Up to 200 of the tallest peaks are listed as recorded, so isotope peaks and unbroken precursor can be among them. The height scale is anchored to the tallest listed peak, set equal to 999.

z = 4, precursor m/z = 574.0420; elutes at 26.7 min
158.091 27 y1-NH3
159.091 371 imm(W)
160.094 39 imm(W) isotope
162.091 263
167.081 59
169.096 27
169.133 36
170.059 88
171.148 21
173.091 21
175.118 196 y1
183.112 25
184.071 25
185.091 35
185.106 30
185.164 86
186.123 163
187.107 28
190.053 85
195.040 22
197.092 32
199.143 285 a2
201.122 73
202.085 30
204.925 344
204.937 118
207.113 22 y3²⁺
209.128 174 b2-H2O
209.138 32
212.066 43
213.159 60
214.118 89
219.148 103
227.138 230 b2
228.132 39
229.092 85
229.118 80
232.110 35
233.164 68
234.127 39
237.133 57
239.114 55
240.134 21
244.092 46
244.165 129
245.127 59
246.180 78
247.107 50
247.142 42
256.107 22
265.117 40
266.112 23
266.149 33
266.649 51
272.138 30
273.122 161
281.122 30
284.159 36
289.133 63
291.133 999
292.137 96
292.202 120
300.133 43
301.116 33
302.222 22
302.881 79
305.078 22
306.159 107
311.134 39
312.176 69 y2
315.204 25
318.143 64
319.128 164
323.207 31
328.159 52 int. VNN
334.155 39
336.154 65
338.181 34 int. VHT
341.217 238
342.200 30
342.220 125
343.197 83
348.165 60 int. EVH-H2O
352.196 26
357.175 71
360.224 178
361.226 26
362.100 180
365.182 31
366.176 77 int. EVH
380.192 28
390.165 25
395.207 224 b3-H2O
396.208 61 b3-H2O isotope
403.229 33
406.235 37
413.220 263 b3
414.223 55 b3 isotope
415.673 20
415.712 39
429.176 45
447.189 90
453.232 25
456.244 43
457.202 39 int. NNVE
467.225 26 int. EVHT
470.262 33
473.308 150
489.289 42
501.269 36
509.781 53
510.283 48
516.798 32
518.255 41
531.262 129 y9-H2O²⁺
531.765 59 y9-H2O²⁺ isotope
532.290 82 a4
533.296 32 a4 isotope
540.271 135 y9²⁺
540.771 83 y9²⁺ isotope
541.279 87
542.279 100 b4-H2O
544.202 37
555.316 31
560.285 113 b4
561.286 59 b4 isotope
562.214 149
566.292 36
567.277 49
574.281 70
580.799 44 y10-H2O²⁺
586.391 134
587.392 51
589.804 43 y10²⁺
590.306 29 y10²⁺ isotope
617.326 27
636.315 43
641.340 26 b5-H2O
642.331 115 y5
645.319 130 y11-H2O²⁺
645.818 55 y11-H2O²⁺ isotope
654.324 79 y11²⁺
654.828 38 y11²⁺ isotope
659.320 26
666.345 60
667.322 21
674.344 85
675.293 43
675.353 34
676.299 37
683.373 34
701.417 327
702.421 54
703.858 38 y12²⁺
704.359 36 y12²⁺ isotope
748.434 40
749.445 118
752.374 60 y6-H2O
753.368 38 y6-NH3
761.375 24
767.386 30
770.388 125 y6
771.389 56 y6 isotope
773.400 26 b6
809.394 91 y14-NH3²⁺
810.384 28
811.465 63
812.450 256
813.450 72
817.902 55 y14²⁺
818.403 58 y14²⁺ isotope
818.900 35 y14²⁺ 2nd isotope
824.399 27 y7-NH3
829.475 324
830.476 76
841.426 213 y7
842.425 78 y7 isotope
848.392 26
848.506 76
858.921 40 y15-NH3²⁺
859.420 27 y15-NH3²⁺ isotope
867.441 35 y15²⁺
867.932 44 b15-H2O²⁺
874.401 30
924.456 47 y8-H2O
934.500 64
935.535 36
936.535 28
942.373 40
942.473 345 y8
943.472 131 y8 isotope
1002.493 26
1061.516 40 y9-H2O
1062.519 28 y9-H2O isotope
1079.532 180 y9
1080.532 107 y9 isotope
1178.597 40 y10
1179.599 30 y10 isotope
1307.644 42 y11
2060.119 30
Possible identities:
1) (+26.02)-ISWFVNNVEVHTAQTQTHR [85%]
Precursor mass error: -0.5 ppm
Intensity explained: 37%
Backbone bonds with an ion: 16 of 18
Residues whose order the peaks leave open: I1-S2, T15-Q16

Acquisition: The analysed material came from Mus musculus. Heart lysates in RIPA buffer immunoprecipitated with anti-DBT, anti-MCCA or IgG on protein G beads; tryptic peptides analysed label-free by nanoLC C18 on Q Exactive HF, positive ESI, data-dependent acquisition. Sample conditions: treatment: anti-MCCA antibody pull-down. Protein cleavage by trypsin. Fragmentation method: HCD.